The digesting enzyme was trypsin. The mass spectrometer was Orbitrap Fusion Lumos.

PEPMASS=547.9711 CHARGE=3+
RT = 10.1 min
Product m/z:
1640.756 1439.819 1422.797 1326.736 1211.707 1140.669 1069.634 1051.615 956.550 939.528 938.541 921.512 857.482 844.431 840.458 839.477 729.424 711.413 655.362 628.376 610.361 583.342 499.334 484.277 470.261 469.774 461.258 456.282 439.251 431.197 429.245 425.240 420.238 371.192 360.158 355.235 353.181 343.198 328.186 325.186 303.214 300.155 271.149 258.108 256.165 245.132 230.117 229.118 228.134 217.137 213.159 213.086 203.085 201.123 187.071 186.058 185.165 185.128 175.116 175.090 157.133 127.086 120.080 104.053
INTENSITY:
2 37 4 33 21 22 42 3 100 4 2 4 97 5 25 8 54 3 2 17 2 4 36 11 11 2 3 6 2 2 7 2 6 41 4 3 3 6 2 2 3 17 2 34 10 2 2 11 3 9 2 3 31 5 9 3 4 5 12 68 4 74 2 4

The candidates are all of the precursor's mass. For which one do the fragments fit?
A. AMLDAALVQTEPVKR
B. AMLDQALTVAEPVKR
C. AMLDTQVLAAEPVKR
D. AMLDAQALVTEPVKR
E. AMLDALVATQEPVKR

A fits best. How many b and y ions match? 15 for A, 10 for B, 9 for C, 11 for D and 12 for E.

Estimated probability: 0.99
Explained peaks:
- y(8), 956.55
- y(7), 857.48
- a(2), 175.09
- y(6), 729.42
- y(9), 1069.63
- internal LDAA, 371.19
- y(13), 1439.82
- y(4), 499.33
- internal DAA, 258.11
- y(12), 1326.74
- b(2), 203.09
- y(7)-NH3, 840.46
- y(10), 1140.67
- y(11), 1211.71
- internal LDA, 300.16
- y(5), 628.38
- y(1), 175.12
- internal LD, 229.12
- y(8)-NH3(2+), 470.26
- internal AAL, 256.17
- internal DA, 187.07
- internal ML-CO, 217.14
- y(7)-H2O, 839.48
- y(7)(2+), 429.25
- y(7)-H2O(2+), 420.24
- internal LD-CO, 201.12
- internal AL, 185.13
- y(8)-NH3, 939.53
- imm. M, 104.05
- y(13)-NH3, 1422.80
- internal MLD, 360.16
- internal AL-CO, 157.13
- internal LV-CO, 185.17
- internal VQ, 228.13
- y(6)-H2O, 711.41
- y(9)-H2O, 1051.62
- internal AALV, 355.24
- y(2), 303.21
- y(8)-H2O(2+), 469.77
- y(5)-H2O, 610.36
- b(4), 431.20
- y(12)-NH3(2+), 655.36
- internal LV, 213.16
- internal ML, 245.13
- y(8)-H2O, 938.54